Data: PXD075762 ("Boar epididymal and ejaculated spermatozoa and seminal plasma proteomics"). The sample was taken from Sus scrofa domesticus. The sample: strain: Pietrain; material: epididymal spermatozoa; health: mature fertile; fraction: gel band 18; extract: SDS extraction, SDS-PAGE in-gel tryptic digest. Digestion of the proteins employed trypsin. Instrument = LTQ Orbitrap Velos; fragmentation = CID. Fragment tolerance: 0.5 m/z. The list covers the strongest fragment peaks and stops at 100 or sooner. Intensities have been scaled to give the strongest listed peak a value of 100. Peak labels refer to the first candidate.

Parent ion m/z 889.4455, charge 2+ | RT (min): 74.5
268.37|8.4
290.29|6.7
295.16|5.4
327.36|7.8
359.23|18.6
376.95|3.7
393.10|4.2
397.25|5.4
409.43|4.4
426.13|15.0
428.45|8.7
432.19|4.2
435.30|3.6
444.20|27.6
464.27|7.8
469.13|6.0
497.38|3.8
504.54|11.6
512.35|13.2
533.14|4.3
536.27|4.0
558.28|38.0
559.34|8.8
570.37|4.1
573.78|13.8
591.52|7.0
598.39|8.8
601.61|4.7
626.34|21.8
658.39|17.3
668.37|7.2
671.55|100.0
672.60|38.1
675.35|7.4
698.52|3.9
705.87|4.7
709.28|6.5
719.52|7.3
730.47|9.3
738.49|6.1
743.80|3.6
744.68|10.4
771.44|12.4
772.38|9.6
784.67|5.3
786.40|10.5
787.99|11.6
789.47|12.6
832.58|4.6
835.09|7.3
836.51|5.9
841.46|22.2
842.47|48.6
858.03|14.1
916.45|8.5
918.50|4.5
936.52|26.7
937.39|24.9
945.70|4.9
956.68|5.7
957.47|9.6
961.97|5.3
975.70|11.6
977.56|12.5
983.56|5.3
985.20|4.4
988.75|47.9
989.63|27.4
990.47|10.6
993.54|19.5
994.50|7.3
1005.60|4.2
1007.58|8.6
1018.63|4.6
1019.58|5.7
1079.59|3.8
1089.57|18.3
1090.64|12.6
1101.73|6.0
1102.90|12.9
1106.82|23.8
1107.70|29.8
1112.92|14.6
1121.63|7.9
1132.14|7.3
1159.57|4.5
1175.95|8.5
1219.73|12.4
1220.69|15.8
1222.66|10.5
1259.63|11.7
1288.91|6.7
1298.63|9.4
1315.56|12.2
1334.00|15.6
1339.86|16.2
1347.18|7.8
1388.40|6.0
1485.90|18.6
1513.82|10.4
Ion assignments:
* 444.20 = y4
* 558.28 = y5
* 671.55 = y6
* 784.67 = y7
* 841.46 = y8
* 988.75 = y9
* 1101.73 = y10
* 432.19 = b4
* 789.47 = b7
* 936.52 = b8
* 993.54 = b9
* 1219.73 = b11
* 658.39 = b6-H2O
* 771.44 = b7-H2O
* 918.50 = b8-H2O
* 559.34 = y5 M+1
* 672.60 = y6 M+1
* 989.63 = y9 M+1
* 994.50 = b9 M+1
Proposed sequence: AVTC(+57.02)DELFGIINPATR picked at isotope +1
Probability: 75%
Also possible: nothing close
Precursor neutral mass: 1776.876 Da (M+1 peak)